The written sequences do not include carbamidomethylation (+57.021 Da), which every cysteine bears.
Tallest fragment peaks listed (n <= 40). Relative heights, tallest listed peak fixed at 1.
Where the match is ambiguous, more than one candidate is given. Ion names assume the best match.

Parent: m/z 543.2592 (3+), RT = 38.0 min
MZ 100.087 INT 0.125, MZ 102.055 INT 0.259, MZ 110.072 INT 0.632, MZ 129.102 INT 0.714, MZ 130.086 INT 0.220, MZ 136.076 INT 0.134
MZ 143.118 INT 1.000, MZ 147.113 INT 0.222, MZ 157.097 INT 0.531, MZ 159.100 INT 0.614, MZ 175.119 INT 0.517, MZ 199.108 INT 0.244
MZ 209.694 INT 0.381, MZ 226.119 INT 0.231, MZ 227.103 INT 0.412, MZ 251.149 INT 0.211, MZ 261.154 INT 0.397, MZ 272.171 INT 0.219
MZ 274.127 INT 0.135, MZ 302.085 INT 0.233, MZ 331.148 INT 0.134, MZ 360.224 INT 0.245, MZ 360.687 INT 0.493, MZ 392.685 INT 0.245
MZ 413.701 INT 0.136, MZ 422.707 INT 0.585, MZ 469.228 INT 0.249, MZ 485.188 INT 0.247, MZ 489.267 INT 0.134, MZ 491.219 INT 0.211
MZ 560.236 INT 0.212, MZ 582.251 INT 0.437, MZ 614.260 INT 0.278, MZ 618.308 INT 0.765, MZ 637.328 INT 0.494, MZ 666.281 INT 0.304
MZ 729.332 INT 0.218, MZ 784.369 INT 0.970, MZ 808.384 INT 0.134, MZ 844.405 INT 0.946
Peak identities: y1 +K = 147.113 | y2 +N = 261.154 | y3 +V = 360.224 | y4 +E = 489.267 | y5 +E = 618.308 | y7 +PE = 844.405 | y7++ = 422.707 | y12++ = 729.332 | b6 = 637.328 | b7 +M(ox) = 784.369 | b7++ = 392.685 | y1-H2O = 129.102 | y1-NH3 = 130.086 | y7-H2O++ = 413.701 | a2 = 143.118 | internal-PE-CO = 199.108 | internal-PE = 227.103 | internal-IH = 251.149 | internal-PEEE = 485.188 | imm E = 102.055 | imm H = 110.072
Ranked matches:
  GIIHSEM(ox)PEEEVNK, near certain
Calculated monoisotopic mass: 1626.7559 Da
Mass error: -0.1 ppm
Bond coverage: 8 of 13
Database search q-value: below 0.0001
Order not fixed by the main ion series: G1-I2, I3-E6, P8-E9

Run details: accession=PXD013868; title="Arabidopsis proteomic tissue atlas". The biological material was derived from Arabidopsis thaliana. Sample details: strain: Columbia-0; genotype: wild type. The proteins had been digested by trypsin. Peptides were fragmented with HCD and the spectra were recorded on Q Exactive HF.